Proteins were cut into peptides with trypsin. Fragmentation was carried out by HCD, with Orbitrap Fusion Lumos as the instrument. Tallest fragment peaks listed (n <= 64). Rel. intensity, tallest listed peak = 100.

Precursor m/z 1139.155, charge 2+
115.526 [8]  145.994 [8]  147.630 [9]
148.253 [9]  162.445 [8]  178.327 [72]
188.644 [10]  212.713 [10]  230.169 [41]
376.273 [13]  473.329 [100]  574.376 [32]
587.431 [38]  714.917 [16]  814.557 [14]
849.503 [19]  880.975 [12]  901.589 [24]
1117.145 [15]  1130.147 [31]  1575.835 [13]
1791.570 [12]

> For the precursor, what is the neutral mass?
Using (m/z − 1.00728) × 2, the mass is 2276.295 Da.

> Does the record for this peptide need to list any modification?
Yes, a TMT 6/10/11-plex tag on the N-terminus, a TMT 6/10/11-plex tag on K1 and a TMT 6/10/11-plex tag on K14.

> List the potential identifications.
(+229.16)-K(+229.16)LNSPEETAFQTPK(+229.16), probability 99%

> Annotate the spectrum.
| m/z | ion |
|---|---|
| 376.27 | y_1 |
| 473.33 | y_2 |
| 574.38 | y_3 |
| 849.50 | y_5 |
| 587.43 | b_1 |
| 814.56 | b_3 |
| 901.59 | b_4 |
| 714.92 | b_9^2 |
| 1130.15 | prec-18^2 |
| 230.17 | intact tag |

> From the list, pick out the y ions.
y1, y2, y3 and y5.

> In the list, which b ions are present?
b1, b3, b4 and b9.

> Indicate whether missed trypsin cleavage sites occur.
n = 1; after K1.

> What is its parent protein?
Nucleoporin NDC1 (NDC1, Q9BTX1), residues 403 to 416.